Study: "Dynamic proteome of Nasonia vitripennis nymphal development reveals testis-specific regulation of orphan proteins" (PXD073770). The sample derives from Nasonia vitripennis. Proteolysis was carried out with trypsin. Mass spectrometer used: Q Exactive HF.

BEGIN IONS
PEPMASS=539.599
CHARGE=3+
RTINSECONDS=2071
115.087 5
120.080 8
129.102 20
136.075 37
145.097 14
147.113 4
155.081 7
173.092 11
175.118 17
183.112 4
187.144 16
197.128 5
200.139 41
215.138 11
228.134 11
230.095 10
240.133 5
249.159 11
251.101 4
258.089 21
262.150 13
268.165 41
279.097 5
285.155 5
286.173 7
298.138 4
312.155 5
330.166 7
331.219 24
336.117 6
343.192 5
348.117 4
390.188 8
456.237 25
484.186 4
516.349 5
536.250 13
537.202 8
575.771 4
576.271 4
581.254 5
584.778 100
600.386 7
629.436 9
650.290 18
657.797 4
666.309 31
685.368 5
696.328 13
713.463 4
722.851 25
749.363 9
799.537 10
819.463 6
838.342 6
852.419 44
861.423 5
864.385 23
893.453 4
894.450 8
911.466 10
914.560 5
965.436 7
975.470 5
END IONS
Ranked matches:
1) ATLYPC(+57.02)PEAPADRR | high, 99%
Theoretical neutral mass: 1615.7777 Da
Backbone bonds with an ion: 8 of 13
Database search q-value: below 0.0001
Precursor neutral mass: 1615.775 Da
Order not fixed by the main ion series: A1-T2, P7-E8, A9-D12
Fragment matches: immonium Y at 136.075; a2 at 145.097; b2-H2O at 155.081; b2 at 173.092; y1 at 175.118; int. TL-CO at 187.144; int. TL-H2O at 197.128; int. TL at 215.138; int. PC(+57.02)-CO at 230.095; int. APA at 240.133; int. PC(+57.02) at 258.089; b3-H2O at 268.165; b3 at 286.173; int. PEA at 298.138; y2 at 331.219; y6++ at 343.192; y8++ at 456.237; int. PC(+57.02)PE at 484.186; y9++ at 536.250; y10-H2O++ at 575.771; y10-H2O++ isotope at 576.271; int. PEAPAD at 581.254; y10++ at 584.778; y11-NH3++ at 657.797; y11++ at 666.309; y6 at 685.368; y12++ at 722.851; y8-H2O at 893.453; y8 at 911.466
Likely interfering peptide: YDGIILAGKK (2+), giving y1 at 147.113; b2 at 279.097; b3 at 336.117; y5 at 516.349; y6 at 629.436; y8 at 799.537; y9 at 914.560